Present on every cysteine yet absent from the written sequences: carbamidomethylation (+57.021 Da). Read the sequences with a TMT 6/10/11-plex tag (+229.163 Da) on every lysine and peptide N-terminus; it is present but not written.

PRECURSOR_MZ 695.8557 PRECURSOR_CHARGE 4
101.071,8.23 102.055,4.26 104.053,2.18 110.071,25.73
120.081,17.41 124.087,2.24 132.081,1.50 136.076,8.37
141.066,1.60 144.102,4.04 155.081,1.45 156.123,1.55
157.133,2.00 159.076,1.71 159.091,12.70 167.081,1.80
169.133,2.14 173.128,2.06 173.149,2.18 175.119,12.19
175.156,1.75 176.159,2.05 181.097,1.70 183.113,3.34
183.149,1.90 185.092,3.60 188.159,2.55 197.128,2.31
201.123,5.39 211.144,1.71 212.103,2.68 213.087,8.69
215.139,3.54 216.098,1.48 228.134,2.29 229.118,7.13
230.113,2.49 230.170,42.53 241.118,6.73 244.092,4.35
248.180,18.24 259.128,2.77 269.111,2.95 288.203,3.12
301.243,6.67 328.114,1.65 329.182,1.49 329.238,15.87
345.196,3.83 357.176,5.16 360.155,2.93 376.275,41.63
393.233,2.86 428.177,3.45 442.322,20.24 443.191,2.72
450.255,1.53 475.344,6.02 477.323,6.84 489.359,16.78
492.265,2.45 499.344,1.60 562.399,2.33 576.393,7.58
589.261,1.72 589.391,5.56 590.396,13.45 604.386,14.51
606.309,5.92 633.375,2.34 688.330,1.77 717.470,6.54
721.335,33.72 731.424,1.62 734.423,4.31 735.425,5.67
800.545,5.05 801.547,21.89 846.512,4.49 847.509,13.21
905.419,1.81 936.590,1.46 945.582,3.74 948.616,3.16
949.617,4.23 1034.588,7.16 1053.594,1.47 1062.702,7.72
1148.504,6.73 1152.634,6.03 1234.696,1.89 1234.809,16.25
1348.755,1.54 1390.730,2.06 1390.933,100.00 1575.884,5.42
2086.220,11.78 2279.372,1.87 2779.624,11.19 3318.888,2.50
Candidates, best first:
1. DFNDPSQDPDFTQVVELDLK 99%
Modified residues: only the fixed ones
Calculated mass: 2779.3958 Da
Precursor mass error: -0.8 ppm
Intensity explained: 31%
Source protein: Cytoplasmic aconitate hydratase (ACO1, P21399)
Residues: 345-364
Taxon: Homo sapiens
Precursor neutral mass: 2779.394 Da
Residues whose order the peaks leave open: P5-S6, Q7-D8, P9-V14
What each peak is:
376.275 → y1
489.359 → y2
604.386 → y3
717.470 → y4
846.512 → y5
945.582 → y6
345.196 → b1
492.265 → b2
606.309 → b3
721.335 → b4
905.419 → b6
1148.504 → b8
328.114 → int(DPD)
329.182 → int(TQV)
360.155 → int(PDF)
428.177 → int(DPSQ)
589.261 → int(PDFTQ)
688.330 → int(PDFTQV)
101.071 → imm(Q)
102.055 → imm(E)
120.081 → imm(F)
230.170 → intact tag

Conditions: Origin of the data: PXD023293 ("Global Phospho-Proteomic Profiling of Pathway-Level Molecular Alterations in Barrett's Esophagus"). Taxonomy: Homo sapiens. Conditions of this sample: material: esophageal biopsy; multiplexed: Barrett's esophagus, paired adjacent normal and non-Barrett's control biopsies. Proteolysis: trypsin. Instrument used: Q Exactive HF-X. The software merged each recognised isotope cluster into one peak at charge 1.